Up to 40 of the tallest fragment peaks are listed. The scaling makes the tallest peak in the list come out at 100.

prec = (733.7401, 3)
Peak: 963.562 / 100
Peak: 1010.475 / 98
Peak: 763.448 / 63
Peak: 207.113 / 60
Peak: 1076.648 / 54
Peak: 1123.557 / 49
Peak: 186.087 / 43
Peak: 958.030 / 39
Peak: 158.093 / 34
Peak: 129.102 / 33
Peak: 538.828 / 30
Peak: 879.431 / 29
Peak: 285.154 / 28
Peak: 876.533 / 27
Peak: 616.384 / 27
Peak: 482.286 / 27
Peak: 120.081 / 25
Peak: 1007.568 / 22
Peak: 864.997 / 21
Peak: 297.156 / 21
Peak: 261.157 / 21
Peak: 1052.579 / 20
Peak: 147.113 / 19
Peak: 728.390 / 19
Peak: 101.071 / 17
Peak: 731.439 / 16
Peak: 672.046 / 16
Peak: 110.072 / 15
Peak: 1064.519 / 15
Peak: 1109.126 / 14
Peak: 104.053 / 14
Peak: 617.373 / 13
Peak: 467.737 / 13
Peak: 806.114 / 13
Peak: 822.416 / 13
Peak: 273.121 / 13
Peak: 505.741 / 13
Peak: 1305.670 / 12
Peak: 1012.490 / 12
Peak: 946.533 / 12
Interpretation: NAVGEHTLGMILSLFNKLNK
Match confidence: firm
Competing matches: none in contention
Elemental formula: C98H163N27O28S; Mass error: +4.7 ppm; Matched intensity: 78%; Bond coverage: 13 of 19; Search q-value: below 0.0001; Protein's organism: Cellulophaga lytica
Fragment annotation: 104.053 imm. M; 110.072 imm. H; 120.081 imm. F; 129.102 y1-H2O; 147.113 y1; 158.093 a2; 186.087 b2; 261.157 y2; 285.154 b3; 482.286 y8(2+); 505.741 b10(2+); 538.828 y9(2+); 616.384 y5; 672.046 y18(3+); 763.448 y6; 822.416 b8; 864.997 y15(2+); 876.533 y7; 879.431 b9; 946.533 y8-NH3; 958.030 y17(2+); 963.562 y8; 1007.568 y18(2+); 1010.475 b10; 1076.648 y9; 1123.557 b11; 1305.670 b13-H2O

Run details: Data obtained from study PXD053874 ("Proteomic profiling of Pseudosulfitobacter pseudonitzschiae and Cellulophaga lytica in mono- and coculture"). Species listed for the study: Cellulophaga lytica and Pseudosulfitobacter pseudonitzschiae. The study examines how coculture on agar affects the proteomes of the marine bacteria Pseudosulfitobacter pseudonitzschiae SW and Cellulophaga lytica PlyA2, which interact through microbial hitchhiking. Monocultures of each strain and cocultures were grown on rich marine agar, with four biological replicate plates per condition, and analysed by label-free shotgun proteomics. Recorded for this sample: material: cells from agar colonies; medium: RMAR agar (1.2% agar). enzyme=trypsin. The fragmentation method was HCD, and the measurements were made on Orbitrap Exploris 480.